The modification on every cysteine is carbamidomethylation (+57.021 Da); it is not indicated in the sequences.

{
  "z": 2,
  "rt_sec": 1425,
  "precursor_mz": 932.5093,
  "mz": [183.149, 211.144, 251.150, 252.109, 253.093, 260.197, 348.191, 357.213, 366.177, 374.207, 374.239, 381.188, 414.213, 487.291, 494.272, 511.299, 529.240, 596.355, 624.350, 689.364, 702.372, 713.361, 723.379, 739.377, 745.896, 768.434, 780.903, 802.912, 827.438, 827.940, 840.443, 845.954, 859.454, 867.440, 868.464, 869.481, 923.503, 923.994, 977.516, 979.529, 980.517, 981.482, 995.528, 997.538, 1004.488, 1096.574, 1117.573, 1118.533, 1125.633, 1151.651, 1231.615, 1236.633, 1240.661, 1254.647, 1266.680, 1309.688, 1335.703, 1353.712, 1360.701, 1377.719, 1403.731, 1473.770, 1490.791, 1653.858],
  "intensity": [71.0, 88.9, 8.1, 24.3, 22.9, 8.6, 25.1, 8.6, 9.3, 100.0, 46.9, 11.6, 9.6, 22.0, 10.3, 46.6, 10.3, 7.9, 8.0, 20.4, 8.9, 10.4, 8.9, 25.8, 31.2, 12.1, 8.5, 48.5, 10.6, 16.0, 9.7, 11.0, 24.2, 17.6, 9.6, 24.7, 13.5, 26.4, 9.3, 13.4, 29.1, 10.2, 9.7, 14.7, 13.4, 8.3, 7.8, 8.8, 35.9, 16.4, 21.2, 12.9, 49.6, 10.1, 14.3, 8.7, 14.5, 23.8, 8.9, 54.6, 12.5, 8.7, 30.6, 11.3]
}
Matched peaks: 260.197 (y2), 374.239 (y3), 511.299 (y4), 768.434 (y7), 869.481 (y8), 997.538 (y9), 1125.633 (y10), 1240.661 (y11), 1377.719 (y12), 689.364 (y12 2+), 1653.858 (y14), 827.438 (y14 2+), 211.144 (b2), 374.207 (b3), 487.291 (b4), 624.350 (b5), 739.377 (b6), 995.528 (b8), 1096.574 (b9), 1254.647 (b11), 1353.712 (b12), 745.896 (b13 2+), 802.912 (b14 2+), 859.454 (b15 2+), 357.213 (y3-NH3), 494.272 (y4-NH3), 979.529 (y9-H2O), 980.517 (y9-NH3), 1360.701 (y12-NH3), 977.516 (b8-H2O), 1236.633 (b11-H2O), 1335.703 (b12-H2O), 183.149 (a2), 596.355 (a5), 923.503 (parent-H2O 2+), 923.994 (parent-NH3 2+), 251.150 (int LH), 252.109 (int HN), 253.093 (int HD), 366.177 (int LHD), 381.188 (int HDK), 414.213 (int YLH), 529.240 (int YLHD), 827.940 (y14 2+ isotope)
Possible sequences: {"[Delta:H(2)C(2)]-AIYLHDKQTGTVHNLK": 0.90}
Mods: an acetaldehyde adduct on the N-terminus; Calculated mass: 1863.0003 Da; Precursor mass error: +2.0 ppm; Share of listed intensity explained: 80%; From protein: T9SS type A sorting domain-containing protein (Fjoh_3108, A5FF99); Residues: 152-167; Neutral mass: 1863.004 Da

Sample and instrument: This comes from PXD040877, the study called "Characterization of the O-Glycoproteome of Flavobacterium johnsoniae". The sample was obtained from Flavobacterium johnsoniae UW101. Sample conditions: strain: UW101; extract: SDS-PAGE gel bands, trypsin digest. Proteolysis: trypsin. Instrument | Orbitrap Fusion Lumos.